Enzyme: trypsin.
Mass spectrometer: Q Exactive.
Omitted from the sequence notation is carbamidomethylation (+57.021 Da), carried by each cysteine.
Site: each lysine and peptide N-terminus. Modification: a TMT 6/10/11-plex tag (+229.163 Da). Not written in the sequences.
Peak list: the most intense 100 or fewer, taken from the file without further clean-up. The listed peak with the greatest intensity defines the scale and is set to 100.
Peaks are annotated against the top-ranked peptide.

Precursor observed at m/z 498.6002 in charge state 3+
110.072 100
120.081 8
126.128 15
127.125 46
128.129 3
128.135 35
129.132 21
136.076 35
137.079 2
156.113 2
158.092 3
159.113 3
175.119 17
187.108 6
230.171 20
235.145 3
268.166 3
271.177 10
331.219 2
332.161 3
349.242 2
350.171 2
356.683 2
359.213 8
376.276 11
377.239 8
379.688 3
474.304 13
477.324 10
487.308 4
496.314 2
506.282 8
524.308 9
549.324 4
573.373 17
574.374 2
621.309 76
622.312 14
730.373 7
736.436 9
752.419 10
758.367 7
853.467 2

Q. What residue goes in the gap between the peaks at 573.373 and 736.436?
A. With a residue mass of 163.063, tyrosine (Y) matches the gap of 163.063.

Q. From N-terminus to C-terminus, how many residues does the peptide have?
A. 10 amino acid residues.

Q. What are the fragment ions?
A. 110.072 = Imm-H, 120.081 = Imm-F, 126.128 = tag reporter, 127.125 = tag reporter, 128.129 = tag reporter, 128.135 = tag reporter, 129.132 = tag reporter, 136.076 = Imm-Y, 137.079 = Imm-Y M+1, 158.092 = y1-NH3, 159.113 = internal-VS-CO, 175.119 = y1, 187.108 = internal-VS, 230.171 = whole tag, 271.177 = y2-NH3, 331.219 = a1, 332.161 = internal-YVS-H2O, 350.171 = internal-YVS, 359.213 = b1, 379.688 = b4^2, 474.304 = y4, 506.282 = b2, 573.373 = y5, 574.374 = y5 M+1, 621.309 = b3, 622.312 = b3 M+1, 730.373 = a4, 736.436 = y6, 758.367 = b4

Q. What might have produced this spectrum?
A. EFDHYVSVLR
Match probability: 99%